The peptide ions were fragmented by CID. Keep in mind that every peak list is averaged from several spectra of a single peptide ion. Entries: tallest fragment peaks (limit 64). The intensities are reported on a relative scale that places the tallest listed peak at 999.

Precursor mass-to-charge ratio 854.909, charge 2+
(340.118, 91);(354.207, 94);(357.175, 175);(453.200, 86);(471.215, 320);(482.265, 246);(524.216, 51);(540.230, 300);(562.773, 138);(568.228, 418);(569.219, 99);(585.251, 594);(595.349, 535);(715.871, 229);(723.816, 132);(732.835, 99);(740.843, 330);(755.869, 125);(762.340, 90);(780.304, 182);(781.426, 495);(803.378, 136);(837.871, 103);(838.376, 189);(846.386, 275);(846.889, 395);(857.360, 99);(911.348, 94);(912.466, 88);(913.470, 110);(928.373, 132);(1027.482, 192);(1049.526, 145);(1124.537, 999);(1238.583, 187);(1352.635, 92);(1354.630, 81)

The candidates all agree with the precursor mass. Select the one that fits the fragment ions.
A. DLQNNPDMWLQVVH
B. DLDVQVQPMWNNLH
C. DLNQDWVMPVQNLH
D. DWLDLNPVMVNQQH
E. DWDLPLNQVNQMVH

Pick A, DLQNNPDMWLQVVH. b and y ions matched: 15 for A, 1 for B, 3 for C, 0 for D and 0 for E.

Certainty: 0.99
Fragment matches: 354.207 -> y3, 357.175 -> b3, 453.200 -> b4-H2O, 471.215 -> b4, 482.265 -> y4, 562.773 -> y9++, 568.228 -> b5-NH3, 585.251 -> b5, 595.349 -> y5, 740.843 -> y12++, 780.304 -> b7-NH3, 781.426 -> y6, 846.386 -> precursor-NH3++, 846.889 -> precursor-NH3++ 13C, 911.348 -> b8-NH3, 912.466 -> y7, 928.373 -> b8, 1027.482 -> y8, 1124.537 -> y9, 1238.583 -> y10, 1352.635 -> y11